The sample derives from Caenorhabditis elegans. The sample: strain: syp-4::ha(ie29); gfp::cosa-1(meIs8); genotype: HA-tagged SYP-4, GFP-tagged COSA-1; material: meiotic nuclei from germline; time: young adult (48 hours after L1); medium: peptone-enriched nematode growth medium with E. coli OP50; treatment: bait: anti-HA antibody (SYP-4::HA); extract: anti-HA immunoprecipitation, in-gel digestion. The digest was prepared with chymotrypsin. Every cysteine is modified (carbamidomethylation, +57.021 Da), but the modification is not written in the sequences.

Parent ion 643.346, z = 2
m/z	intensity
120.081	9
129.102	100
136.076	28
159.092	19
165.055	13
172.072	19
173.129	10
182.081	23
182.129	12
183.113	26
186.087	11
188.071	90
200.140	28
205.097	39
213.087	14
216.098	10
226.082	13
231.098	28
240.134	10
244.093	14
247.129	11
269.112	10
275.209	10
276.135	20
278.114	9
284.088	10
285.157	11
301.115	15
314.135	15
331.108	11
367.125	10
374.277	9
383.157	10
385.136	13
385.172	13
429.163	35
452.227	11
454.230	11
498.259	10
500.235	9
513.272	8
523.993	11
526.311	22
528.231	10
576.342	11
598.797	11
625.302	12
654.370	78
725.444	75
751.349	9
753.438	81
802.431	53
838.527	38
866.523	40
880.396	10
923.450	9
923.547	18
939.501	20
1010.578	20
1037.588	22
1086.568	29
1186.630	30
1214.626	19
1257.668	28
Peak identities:
ion	m/z
b5	526.311
b6 +Q	654.370
b7 +V	753.438
b8 +I	866.523
b9 +G	923.547
b10 +N	1037.588
y2-H2O	231.098
a7	725.444
a8	838.527
int. IGN	285.157
int. GNE	301.115
ID: ARQVAQVIGNET
Certainty: 99%
Modified residues: none | Elemental formula: C53H92N18O19 | Calculated monoisotopic mass: 1284.6786 Da | Explained intensity: 30% | Bonds covered: 6 of 11 | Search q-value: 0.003 | Protein: Mitochondrial carrier (mtch-1, H2KYJ5) | Measured neutral mass: 1284.677 Da | Specificity: one end was not made by the enzyme